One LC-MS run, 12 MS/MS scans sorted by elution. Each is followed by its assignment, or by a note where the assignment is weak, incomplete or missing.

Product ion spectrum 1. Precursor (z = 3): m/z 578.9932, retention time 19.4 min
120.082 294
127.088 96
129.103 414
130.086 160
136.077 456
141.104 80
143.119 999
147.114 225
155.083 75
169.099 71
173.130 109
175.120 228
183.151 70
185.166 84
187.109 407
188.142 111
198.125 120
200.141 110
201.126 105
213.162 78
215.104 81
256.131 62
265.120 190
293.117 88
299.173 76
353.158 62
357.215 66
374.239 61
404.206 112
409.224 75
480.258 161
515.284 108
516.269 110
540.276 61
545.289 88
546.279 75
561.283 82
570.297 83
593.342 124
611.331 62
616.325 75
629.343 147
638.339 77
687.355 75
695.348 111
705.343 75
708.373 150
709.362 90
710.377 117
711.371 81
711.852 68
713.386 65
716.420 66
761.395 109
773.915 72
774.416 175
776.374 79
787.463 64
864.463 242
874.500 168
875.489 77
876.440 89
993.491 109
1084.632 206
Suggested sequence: (+57.02)-LQQSHPLSATQIQVK, fair, 70% / other, speculative, 30%
Peaks accounted for: y1 = 147.114, y3 = 374.239, y6 = 716.420, y7 = 787.463, y8 = 874.500, y10 = 1084.632, b2 = 299.173, y1-H2O = 129.103, y1-NH3 = 130.086, y3-NH3 = 357.215, y13-NH3²⁺ = 710.377, y14-H2O²⁺ = 773.915, y14-NH3²⁺ = 774.416, b3-H2O = 409.224, a1 = 143.119, internal-QSH = 353.158

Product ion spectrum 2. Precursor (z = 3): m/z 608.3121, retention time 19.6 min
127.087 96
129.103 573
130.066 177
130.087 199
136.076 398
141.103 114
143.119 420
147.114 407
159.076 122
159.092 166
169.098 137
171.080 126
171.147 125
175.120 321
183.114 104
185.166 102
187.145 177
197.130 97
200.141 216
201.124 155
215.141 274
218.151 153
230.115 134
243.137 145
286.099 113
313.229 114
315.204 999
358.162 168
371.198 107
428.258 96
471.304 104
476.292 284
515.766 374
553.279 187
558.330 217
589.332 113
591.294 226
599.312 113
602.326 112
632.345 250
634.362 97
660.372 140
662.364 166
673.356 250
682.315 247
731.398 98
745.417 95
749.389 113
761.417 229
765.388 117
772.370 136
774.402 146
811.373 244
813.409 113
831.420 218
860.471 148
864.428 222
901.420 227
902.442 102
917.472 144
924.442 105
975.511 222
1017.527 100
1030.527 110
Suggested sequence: GK(+14.02)LYWSDQGTDSGVPAK, good, 85% / other, speculative, 15%
Peaks accounted for: y1 = 147.114, y2 = 218.151, y3 = 315.204, y6 = 558.330, y7 = 673.356, y8 = 774.402, y9 = 831.420, b2 = 200.141, b3 = 313.229, b4 = 476.292, b5 = 662.364, b7 = 864.428, y1-H2O = 129.103, y1-NH3 = 130.087, y2-NH3 = 201.124, y9-H2O = 813.409, b2-NH3 = 183.114, b6-H2O = 731.398, imm(Y) = 136.076, imm(W) = 159.092

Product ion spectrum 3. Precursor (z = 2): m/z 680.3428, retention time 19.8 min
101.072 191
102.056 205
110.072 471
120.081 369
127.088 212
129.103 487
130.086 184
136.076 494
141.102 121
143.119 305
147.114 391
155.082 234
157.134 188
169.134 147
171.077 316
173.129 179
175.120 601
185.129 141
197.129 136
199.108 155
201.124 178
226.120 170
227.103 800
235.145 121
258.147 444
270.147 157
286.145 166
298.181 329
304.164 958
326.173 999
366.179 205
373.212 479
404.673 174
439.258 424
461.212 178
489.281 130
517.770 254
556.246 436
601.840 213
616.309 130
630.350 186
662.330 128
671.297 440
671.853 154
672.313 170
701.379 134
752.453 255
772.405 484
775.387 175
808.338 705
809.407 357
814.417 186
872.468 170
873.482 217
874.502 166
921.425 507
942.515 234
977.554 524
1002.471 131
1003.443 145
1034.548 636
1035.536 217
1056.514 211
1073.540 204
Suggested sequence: (+27.99)-TPVLLHDHDER, fair, 75% / other, speculative, 25%
Peaks accounted for: y1 = 175.120, y2 = 304.164, y4 = 556.246, y6 = 808.338, y6²⁺ = 404.673, y7 = 921.425, y7²⁺ = 461.212, b2 = 227.103, b3 = 326.173, b4 = 439.258, b9 = 1056.514, a1 = 102.056, a2 = 199.108, a3 = 298.181, internal-LHD = 366.179, imm(H) = 110.072

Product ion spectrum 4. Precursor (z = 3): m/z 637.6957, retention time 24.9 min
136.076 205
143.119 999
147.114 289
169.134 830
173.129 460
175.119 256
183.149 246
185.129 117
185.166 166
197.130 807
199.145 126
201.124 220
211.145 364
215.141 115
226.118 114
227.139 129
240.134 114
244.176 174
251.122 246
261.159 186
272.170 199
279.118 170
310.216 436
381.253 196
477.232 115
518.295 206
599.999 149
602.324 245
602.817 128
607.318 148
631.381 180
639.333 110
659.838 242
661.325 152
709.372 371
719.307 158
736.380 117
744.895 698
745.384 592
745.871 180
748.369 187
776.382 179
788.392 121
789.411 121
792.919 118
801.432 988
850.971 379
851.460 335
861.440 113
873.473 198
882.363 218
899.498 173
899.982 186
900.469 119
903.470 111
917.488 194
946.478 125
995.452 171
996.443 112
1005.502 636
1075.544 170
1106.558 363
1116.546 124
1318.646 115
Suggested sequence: none found

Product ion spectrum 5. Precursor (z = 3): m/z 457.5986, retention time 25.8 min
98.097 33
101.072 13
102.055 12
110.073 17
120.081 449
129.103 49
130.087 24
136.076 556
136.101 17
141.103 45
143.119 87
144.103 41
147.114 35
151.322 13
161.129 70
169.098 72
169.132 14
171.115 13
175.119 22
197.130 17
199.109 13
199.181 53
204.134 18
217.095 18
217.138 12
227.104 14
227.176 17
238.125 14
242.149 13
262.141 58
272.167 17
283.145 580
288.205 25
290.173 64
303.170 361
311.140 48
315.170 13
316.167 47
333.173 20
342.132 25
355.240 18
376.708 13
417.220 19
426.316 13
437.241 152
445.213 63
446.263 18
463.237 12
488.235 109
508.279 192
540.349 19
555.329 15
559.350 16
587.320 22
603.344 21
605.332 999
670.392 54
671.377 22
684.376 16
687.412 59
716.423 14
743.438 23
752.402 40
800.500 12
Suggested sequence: not identified

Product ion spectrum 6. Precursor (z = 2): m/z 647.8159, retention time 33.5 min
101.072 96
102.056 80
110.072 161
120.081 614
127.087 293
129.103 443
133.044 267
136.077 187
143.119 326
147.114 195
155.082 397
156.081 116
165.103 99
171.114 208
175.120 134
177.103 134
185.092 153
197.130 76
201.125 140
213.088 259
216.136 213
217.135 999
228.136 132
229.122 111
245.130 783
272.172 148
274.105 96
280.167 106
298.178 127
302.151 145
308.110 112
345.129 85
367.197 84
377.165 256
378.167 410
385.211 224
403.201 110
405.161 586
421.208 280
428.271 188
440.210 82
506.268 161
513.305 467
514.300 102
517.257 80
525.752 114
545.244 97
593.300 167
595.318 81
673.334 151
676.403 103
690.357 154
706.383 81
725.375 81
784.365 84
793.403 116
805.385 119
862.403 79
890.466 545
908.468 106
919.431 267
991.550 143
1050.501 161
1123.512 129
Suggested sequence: PFC(+57.02)PSLSKPDF, firm, 99%
Peaks accounted for: y3 = 378.167, y4 = 506.268, y5 = 593.300, y6 = 706.383, y7 = 793.403, y8 = 890.466, y9 = 1050.501, y9²⁺ = 525.752, b2 = 245.130, b3 = 405.161, a2 = 217.135, a3 = 377.165, internal-PSL-H2O = 280.167, internal-PSL = 298.178, internal-PSLS = 385.211, internal-PSLSK = 513.305, imm(F) = 120.081, imm(C(cam)) = 133.044

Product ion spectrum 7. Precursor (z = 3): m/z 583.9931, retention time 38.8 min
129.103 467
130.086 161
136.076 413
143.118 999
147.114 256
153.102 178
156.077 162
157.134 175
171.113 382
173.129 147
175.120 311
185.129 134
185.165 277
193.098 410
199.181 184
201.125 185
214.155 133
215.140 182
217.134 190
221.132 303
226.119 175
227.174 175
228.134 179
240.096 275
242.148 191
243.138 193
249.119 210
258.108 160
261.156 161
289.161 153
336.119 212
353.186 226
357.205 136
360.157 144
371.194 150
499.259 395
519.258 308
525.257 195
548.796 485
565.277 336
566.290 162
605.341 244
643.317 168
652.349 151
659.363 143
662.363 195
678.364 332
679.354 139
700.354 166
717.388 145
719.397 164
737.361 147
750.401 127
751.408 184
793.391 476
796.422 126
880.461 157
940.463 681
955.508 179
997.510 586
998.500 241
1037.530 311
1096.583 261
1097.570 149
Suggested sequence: GLEQLLVGGSHLK(+27.99)ENK, good, 90%
Peaks accounted for: y1 = 147.114, y2 = 261.156, y5 = 659.363, y6 = 796.422, y9 = 997.510, y9²⁺ = 499.259, y10 = 1096.583, y10²⁺ = 548.796, y11²⁺ = 605.341, b2 = 171.113, y1-H2O = 129.103, y1-NH3 = 130.086, y13-NH3²⁺ = 717.388, b2-H2O = 153.102, a2 = 143.118, internal-LEQ-H2O = 353.186, internal-LEQ = 371.194

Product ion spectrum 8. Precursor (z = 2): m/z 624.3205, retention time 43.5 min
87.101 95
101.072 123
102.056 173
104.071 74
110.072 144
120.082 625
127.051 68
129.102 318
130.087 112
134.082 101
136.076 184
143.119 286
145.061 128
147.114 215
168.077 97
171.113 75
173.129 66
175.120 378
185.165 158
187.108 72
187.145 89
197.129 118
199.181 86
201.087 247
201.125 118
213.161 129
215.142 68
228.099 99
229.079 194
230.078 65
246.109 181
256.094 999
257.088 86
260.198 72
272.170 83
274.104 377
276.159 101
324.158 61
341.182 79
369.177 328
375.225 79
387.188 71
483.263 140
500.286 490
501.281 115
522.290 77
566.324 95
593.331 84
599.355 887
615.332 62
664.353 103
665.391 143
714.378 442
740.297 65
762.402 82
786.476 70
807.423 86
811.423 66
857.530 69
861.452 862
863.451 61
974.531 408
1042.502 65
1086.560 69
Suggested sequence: (+57.02)-DTIFDVPVER, fair, 70% / other, speculative, 30%
Peaks accounted for: y1 = 175.120, y4 = 500.286, y5 = 599.355, y6 = 714.378, y7 = 861.452, y8 = 974.531, b2 = 274.104, b3 = 387.188, y4-NH3 = 483.263, b2-H2O = 256.094, b3-H2O = 369.177, a1 = 145.061, a2 = 246.109, internal-TI-CO = 187.145, internal-VP = 197.129, internal-TI = 215.142, imm(E) = 102.056, imm(F) = 120.082

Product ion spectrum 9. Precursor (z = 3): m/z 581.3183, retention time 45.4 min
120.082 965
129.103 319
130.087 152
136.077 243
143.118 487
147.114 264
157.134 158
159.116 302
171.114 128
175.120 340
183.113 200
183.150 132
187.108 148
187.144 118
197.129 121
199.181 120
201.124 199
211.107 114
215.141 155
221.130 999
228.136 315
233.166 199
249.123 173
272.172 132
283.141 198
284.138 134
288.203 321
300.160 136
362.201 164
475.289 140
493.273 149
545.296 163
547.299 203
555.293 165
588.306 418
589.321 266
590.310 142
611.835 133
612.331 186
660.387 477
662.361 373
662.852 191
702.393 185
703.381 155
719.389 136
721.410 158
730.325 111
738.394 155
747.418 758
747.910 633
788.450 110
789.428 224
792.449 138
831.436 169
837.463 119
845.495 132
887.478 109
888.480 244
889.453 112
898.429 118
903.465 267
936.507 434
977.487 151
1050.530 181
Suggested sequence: TFGLTLGH(+57.02)VVDEIQR, speculative, 30% / other, fair, 70%
Peaks accounted for: y1 = 175.120, y9²⁺ = 555.293, y10²⁺ = 611.835, y11²⁺ = 662.361, y13²⁺ = 747.418, b2 = 249.123, b11-H2O²⁺ = 590.310, a2 = 221.130, imm(F) = 120.082, y10²⁺ 13C = 612.331

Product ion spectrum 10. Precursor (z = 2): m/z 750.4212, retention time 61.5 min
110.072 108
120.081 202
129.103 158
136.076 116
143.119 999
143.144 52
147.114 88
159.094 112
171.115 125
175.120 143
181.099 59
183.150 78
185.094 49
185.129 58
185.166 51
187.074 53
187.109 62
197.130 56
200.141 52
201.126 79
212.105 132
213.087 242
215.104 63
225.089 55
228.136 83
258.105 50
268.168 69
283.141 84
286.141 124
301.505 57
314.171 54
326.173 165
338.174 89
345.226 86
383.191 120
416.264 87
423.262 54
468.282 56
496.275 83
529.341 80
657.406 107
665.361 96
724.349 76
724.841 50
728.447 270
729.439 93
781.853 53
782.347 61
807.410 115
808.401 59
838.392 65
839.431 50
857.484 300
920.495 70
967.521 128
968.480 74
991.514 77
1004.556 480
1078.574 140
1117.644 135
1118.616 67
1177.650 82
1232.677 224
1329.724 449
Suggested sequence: (+57.02)-LPDIFEAQIAGLR, good, 90%
Peaks accounted for: y1 = 175.120, y3 = 345.226, y4 = 416.264, y5 = 529.341, y6 = 657.406, y7 = 728.447, y8 = 857.484, y9 = 1004.556, y10 = 1117.644, y11 = 1232.677, y12 = 1329.724, y12²⁺ = 665.361, b1 = 171.115, b2 = 268.168, b3 = 383.191, b4 = 496.275, a1 = 143.119, a4 = 468.282, internal-PD-CO = 185.094, internal-IA = 185.129, internal-PD = 213.087, internal-PDI = 326.173, imm(F) = 120.081

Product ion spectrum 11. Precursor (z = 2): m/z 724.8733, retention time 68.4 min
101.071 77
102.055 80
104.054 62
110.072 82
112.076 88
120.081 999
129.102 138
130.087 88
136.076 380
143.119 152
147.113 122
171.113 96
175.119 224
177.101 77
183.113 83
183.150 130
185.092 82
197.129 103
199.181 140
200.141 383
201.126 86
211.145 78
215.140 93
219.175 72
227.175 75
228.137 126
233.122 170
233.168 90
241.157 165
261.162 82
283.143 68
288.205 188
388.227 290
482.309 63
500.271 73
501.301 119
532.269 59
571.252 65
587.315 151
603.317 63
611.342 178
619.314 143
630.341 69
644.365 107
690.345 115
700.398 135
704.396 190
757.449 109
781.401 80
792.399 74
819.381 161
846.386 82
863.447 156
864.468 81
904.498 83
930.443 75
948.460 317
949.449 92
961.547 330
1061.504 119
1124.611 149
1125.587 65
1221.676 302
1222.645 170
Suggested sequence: (+27.99)-IVFLEEASQQEK, good, 85% / other, speculative, 15%
Peaks accounted for: y1 = 147.113, y4 = 532.269, y5 = 619.314, y6 = 690.345, y7 = 819.381, y9 = 1061.504, b2 = 241.157, b3 = 388.227, b4 = 501.301, b5 = 630.341, y1-H2O = 129.102, y1-NH3 = 130.087, imm(Q) = 101.071, imm(E) = 102.055, imm(F) = 120.081

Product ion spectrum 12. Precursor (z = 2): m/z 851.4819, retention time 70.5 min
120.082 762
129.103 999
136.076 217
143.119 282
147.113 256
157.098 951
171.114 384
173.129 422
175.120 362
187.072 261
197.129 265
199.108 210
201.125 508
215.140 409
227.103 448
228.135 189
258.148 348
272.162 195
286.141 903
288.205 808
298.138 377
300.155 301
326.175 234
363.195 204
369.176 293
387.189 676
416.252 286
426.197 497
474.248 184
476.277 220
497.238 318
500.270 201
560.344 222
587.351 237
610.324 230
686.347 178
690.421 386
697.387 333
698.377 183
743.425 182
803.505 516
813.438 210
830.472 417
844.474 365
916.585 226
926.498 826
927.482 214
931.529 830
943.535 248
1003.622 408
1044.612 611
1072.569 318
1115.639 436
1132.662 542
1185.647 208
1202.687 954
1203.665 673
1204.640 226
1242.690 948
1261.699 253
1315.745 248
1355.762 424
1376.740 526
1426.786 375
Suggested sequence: SLGEISALTSK(+27.99)LADLR, good, 90%
Peaks accounted for: y1 = 175.120, y2 = 288.205, y5 = 587.351, y7 = 830.472, y8 = 931.529, y9 = 1044.612, y10 = 1115.639, y11 = 1202.687, y12 = 1315.745, b2 = 201.125, b3 = 258.148, b4 = 387.189, b5 = 500.270, y7-NH3 = 813.438, y11-NH3 = 1185.647, y13-H2O = 1426.786, b4-H2O = 369.176, a2 = 173.129, internal-ISA = 272.162, internal-LGE = 300.155

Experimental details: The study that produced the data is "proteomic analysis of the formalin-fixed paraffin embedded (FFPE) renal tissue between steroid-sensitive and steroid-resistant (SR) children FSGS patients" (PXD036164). The sample material stems from Homo sapiens. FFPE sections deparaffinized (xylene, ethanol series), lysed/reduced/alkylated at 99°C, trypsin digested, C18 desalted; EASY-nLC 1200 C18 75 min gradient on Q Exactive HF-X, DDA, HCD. Experimental condition: material: kidney biopsy, formalin-fixed paraffin-embedded; clinical group: focal segmental glomerulosclerosis (children). Protease: trypsin. The spectra were recorded with HCD fragmentation.